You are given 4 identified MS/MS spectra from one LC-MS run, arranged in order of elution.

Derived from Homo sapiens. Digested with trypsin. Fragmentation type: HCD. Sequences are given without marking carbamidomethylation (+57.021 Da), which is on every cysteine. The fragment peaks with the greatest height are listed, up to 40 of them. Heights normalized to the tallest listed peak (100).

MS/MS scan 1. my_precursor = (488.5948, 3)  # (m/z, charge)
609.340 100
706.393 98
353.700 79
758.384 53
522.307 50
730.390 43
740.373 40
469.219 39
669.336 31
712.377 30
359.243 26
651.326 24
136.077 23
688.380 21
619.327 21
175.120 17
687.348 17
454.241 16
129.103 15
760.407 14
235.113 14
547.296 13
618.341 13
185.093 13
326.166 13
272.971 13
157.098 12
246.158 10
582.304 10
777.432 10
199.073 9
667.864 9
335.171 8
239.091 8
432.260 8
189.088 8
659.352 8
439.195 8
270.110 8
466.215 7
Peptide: ESNRLSAPSYLAR (prob. 99%)
What each peak is:
  609.340 y5
  706.393 y6
  353.700 y6++
  758.384 b7
  522.307 y4
  730.390 a7
  740.373 b7-H2O
  469.219 b4-H2O
  669.336 b6-H2O
  359.243 y3
  136.077 imm. Y
  688.380 y6-H2O
  175.120 y1
  687.348 b6
  760.407 y7-NH3
  235.113 b4-H2O++
  185.093 internal PS
  157.098 internal PS-CO
  246.158 y2
  582.304 b5-H2O
  777.432 y7
  199.073 b2-H2O
  667.864 y12++
  335.171 b6-H2O++
  189.088 a2
  659.352 y12-NH3++

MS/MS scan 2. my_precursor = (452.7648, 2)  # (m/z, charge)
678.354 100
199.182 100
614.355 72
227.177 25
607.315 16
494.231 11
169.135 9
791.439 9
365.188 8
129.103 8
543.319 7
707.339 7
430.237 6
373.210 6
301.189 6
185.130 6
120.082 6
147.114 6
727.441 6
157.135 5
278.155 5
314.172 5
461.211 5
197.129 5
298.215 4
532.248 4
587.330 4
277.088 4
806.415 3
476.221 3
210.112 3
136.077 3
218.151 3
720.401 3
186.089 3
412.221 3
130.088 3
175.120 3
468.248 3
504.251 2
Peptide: LIALEM(ox)AK (prob. 99%)
What each peak is:
  678.354 y6
  199.182 a2
  614.355 y6-CH4SO
  227.177 b2
  607.315 y5
  494.231 y4
  791.439 y7
  365.188 y3
  129.103 y1-H2O
  543.319 y5-CH4SO
  301.189 y3-CH4SO
  185.130 internal IA
  147.114 y1
  727.441 y7-CH4SO
  157.135 internal IA-CO
  314.172 internal ALE
  461.211 internal ALEM(ox)
  298.215 b3
  277.088 internal EM(ox)
  476.221 y4-H2O
  218.151 y2
  130.088 y1-NH3

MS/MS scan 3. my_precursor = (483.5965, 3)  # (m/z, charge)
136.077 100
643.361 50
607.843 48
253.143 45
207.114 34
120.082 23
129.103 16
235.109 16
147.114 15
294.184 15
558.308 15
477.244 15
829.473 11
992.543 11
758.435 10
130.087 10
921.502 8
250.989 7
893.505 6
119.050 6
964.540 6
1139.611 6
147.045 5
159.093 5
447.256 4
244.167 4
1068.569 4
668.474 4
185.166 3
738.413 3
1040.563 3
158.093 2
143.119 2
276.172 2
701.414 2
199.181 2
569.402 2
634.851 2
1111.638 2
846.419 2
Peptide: YAVIRFNQYFK (prob. 99%)
What each peak is:
  136.077 imm. Y
  643.361 y10++
  607.843 y9++
  207.114 a2
  120.082 imm. F
  129.103 y1-H2O
  235.109 b2
  147.114 y1
  294.184 y2
  558.308 y8++
  992.543 b8
  130.087 y1-NH3
  964.540 a8
  276.172 y2-H2O
  634.851 y10-NH3++
  846.419 y6

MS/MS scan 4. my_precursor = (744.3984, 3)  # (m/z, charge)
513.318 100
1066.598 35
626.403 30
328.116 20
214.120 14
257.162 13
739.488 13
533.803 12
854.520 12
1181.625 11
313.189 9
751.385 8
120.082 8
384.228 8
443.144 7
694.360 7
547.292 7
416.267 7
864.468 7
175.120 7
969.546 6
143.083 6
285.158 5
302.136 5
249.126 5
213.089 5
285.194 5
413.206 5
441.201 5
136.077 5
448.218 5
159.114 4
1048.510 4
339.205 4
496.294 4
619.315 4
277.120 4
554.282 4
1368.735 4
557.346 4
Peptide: AAAVAYFGISVDPDDILPGALR (prob. 99%)
What each peak is:
  513.318 y5
  1066.598 y10
  626.403 y6
  328.116 internal DPD
  214.120 b3
  257.162 y5++
  739.488 y7
  533.803 y10++
  854.520 y8
  1181.625 y11
  313.189 b4
  751.385 b8
  120.082 imm. F
  384.228 b5
  443.144 internal DPDD
  694.360 b7
  547.292 b6
  416.267 y4
  864.468 b9
  175.120 y1
  969.546 y9
  143.083 b2
  302.136 internal SVD
  213.089 internal DP
  285.194 a4
  441.201 internal PDDI
  136.077 imm. Y
  339.205 internal LPGA
  496.294 y5-NH3